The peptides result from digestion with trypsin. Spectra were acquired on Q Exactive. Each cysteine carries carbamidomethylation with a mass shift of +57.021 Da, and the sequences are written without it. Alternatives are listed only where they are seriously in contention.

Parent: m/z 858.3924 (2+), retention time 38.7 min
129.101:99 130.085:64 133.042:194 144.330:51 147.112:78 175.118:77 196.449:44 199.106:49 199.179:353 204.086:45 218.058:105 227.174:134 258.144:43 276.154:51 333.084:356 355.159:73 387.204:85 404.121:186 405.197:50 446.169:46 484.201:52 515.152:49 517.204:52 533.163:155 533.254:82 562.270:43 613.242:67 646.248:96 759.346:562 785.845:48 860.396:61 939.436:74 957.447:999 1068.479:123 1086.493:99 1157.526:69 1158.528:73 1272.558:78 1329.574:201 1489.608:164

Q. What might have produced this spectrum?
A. LICGDAEPTPEQEEK
Chance of being right: 99%

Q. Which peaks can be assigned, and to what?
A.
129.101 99 y1-H2O
130.085 64 y1-NH3
133.042 194 imm C(cam)
144.330 51 unassigned
147.112 78 y1
175.118 77 unassigned
196.449 44 unassigned
199.106 49 internal-PT
199.179 353 a2
204.086 45 unassigned
218.058 105 internal-CG
227.174 134 b2
258.144 43 y2-H2O
276.154 51 y2
333.084 356 internal-CGD
355.159 73 internal-PEQ
387.204 85 b3
404.121 186 internal-CGDA
405.197 50 y3
446.169 46 internal-ICGD
484.201 52 internal-PEQE
515.152 49 unassigned
517.204 52 unassigned
533.163 155 unassigned
533.254 82 y4
562.270 43 unassigned
613.242 67 internal-PEQEE
646.248 96 unassigned
759.346 562 unassigned
785.845 48 unassigned
860.396 61 y7
939.436 74 unassigned
957.447 999 unassigned
1068.479 123 y9-H2O
1086.493 99 y9
1157.526 69 y10
1158.528 73 y10 iso1
1272.558 78 y11
1329.574 201 y12
1489.608 164 y13

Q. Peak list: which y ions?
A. y1, y2, y3, y4, y7, y9, y10, y11, y12 and y13.

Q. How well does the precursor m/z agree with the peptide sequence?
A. The expected m/z is 858.3933, making the error -1.0 ppm.

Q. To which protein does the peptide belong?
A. E3 ubiquitin-protein ligase MYCBP2 (MYCBP2, A0A671UVU0), residues 3826 to 3840.

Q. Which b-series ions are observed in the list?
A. b2 and b3.